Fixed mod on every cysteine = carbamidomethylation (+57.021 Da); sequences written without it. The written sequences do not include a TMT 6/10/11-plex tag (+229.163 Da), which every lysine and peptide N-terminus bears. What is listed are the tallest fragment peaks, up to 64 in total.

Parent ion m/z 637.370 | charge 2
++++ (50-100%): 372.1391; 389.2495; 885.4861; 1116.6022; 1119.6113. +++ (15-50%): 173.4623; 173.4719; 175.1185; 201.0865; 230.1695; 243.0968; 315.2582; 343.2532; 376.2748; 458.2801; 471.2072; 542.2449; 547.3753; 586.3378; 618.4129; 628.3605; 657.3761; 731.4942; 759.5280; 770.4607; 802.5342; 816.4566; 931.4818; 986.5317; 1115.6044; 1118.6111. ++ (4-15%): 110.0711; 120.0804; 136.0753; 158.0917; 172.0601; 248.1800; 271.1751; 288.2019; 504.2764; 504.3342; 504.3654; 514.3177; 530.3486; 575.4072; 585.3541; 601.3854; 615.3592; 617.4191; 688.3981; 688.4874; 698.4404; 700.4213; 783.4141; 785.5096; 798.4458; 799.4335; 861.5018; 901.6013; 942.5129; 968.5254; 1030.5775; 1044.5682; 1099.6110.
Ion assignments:
- y1 +R, 175.12
- y2 +L, 288.20
- y3 +T, 389.25
- y4 +D, 504.28
- y6 +AL, 688.40
- y7 +Q, 816.46
- y8 +D, 931.48
- b1 +I, 343.25
- b2 +D, 458.28
- b3 +Q, 586.34
- b4 +A, 657.38
- b5 +L, 770.46
- b6 +D, 885.49
- b7 +T, 986.53
- b8 +L, 1099.61
- y1-17, 158.09
- y2-17, 271.18
- y7-18, 798.45
- y7-17, 799.43
- b7-18, 968.53
- a1, 315.26
- precursor-18^2, 628.36
- whole tag, 230.17
Ranked matches:
  IDQALDTLR (prob. 99%)
Modified residues: only the fixed ones; Calculated monoisotopic mass: 1272.7241 Da; Bonds covered: 8 of 8; Protein match: Arginine biosynthesis bifunctional protein ArgJ, mitochondrial (CTHT_0066530, G0SGJ3); Organism: Chaetomium thermophilum; Precursor neutral mass: 1272.725 Da

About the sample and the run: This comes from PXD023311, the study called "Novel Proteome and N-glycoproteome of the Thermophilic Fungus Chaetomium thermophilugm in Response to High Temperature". The sample analysed here came from Thermochaetoides thermophila. Conditions of this sample: strain: CGMCC 3.17990; material: mycelium; medium: CCM medium; time: 3 days growth; temperature: 30, 50 and 55 °C mixed in one TMT set; fraction: 3. The digestion used trypsin. Instrument: Q Exactive Plus, HCD.